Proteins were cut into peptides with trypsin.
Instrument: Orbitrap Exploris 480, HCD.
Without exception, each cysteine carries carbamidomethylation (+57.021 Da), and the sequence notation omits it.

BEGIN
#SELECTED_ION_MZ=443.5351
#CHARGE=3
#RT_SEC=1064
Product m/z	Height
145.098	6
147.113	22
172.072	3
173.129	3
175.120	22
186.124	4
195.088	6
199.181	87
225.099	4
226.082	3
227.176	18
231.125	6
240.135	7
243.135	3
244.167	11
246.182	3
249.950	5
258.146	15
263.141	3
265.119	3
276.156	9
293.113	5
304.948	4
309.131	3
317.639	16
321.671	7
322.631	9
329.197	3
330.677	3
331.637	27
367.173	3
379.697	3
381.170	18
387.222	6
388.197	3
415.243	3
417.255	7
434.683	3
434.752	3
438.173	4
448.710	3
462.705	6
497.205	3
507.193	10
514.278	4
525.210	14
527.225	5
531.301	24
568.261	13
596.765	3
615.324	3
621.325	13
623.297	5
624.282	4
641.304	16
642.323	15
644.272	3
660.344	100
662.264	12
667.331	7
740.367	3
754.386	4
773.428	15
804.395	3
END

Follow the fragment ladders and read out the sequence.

Precursor m/z 443.5351, charge 3+, neutral mass 1327.583 Da.

From the C-terminus, the y series, with water plus one proton (19.018) as its origin:
y1 147.113: +128.095 = K
y2 276.156: +129.043 = E
y4 568.261: +292.105 = perhaps E + Y (order unknown)
y5 667.331: +99.070 = V
y6 804.395: +137.064 = H
From: last y ion; to: whole peptide (MH+); difference: 524.20 = a gap of unknown composition

Stepping through the b ions from the N-terminus, beginning from a proton (1.007):
b2 195.088: +194.081 = perhaps G + H (order unknown)
b3 309.131: +114.043 = N
b4 438.173: +129.042 = E
b5 525.210: +87.037 = S
b6 662.264: +137.054 = H

What the steps support is (194.081 Da)NESHV(292.105 Da)EK; they leave the rest open.

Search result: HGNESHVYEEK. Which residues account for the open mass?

Gap 194.081 -> HG (194.080)
Gap 292.105 -> YE (292.106)
The whole peptide comes to 1327.579 Da, against 1327.583 measured.

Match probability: 99%
Matched peaks:
  331.637 b6^2
  147.113 y1
  381.170 b7^2
  258.146 y2-H2O
  525.210 b5
  568.261 y4
  662.264 b6
  507.193 b5-H2O
  276.156 y2
  322.631 b6-H2O^2
  667.331 y5
  462.705 b8^2
  195.088 b2
  527.225 b9^2
  438.173 b4
  309.131 b3
  804.395 y6